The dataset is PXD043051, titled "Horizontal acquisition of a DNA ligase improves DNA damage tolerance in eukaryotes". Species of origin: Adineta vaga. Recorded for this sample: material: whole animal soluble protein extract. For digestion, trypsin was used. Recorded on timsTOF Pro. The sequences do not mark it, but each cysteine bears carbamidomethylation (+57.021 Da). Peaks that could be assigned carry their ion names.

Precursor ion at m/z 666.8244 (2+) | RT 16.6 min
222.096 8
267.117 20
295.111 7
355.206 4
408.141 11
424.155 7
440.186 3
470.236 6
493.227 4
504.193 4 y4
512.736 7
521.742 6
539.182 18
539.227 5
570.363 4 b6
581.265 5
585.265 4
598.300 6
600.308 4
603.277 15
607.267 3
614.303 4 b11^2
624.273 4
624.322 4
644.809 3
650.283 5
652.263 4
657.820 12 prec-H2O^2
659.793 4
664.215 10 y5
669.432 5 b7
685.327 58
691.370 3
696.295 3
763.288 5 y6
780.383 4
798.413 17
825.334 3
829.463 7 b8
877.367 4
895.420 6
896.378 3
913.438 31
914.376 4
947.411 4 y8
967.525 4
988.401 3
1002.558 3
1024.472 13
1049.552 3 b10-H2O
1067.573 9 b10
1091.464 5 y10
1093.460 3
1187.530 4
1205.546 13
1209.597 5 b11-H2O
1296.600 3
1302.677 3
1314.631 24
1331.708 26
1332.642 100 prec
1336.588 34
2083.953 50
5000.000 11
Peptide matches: {"KLGSALVCHTCS": 0.90}
PTMs: only the fixed ones; Chemical formula: C54H93N17O18S2; Calculated mass: 1331.6326 Da; Observed mass: 1331.634 Da; Order not shown by the fragments: K1-L2, G3-S4, A5-L6, H9-T10